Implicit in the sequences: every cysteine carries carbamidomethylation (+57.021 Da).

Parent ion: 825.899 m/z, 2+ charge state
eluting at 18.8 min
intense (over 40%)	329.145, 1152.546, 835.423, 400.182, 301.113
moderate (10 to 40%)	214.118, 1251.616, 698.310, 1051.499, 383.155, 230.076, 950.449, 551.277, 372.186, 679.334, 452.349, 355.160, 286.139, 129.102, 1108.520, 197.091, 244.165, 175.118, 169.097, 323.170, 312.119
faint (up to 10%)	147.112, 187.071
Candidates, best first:
1. VNDAVTTDGVQTTRSS | 99%
Calculated monoisotopic mass: 1649.7857 Da; Explained intensity: 81%; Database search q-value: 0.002; Order not fixed by the main ion series: V1-N2, G9-V10, T12-S16
Fragment ions:
| m/z | ion |
|---|---|
| 551.277 | y5+ |
| 679.334 | y6+ |
| 835.423 | y8+ |
| 950.449 | y9+ |
| 1051.499 | y10+ |
| 1152.546 | y11+ |
| 1251.616 | y12+ |
| 214.118 | b2+ |
| 329.145 | b3+ |
| 400.182 | b4+ |
| 197.091 | b2-NH3+ |
| 312.119 | b3-NH3+ |
| 383.155 | b4-NH3+ |
| 372.186 | a4+ |
| 187.071 | internal DA |
| 230.076 | internal ND |
| 286.139 | internal DAV |
| 301.113 | internal NDA |

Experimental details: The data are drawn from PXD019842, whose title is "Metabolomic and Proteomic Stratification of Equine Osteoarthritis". The material is from Equus caballus. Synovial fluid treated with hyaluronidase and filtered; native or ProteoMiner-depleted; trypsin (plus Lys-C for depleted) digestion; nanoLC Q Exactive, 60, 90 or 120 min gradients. Sample conditions: material: synovial fluid; extract: ProteoMiner depleted. Proteolysis was carried out with trypsin. These spectra were measured on Q Exactive.